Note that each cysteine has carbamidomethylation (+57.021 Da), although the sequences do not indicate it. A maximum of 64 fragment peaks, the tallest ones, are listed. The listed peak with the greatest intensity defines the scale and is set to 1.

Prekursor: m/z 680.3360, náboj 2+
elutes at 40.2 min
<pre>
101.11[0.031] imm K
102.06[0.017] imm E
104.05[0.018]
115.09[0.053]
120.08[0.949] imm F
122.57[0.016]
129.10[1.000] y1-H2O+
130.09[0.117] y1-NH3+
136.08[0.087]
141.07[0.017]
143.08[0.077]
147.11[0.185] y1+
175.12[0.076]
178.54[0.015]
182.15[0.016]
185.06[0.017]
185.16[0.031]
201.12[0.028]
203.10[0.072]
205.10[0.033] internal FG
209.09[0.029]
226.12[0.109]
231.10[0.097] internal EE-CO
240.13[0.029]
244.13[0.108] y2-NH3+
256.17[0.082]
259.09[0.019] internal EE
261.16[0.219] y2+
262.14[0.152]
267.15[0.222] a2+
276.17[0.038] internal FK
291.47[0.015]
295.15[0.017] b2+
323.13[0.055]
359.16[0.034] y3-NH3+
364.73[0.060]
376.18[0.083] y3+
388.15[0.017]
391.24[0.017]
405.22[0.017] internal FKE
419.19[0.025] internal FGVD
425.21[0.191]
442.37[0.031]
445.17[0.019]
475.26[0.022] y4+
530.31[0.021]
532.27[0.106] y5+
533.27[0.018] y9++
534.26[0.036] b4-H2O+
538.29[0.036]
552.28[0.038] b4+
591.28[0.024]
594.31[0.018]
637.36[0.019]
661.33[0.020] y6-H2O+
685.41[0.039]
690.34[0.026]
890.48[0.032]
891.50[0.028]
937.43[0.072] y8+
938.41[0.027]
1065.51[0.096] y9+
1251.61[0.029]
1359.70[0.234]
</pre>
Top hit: FFKEEFGVDNK, probability 99%
Modified residues: none | Monoisotopic mass: 1358.6507 Da | Precursor error: +5.0 ppm | Bond coverage: 8 of 10 | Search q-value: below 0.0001

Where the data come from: The sample: material: cell pellet. The proteins were cleaved with trypsin. Instrument used: Q Exactive.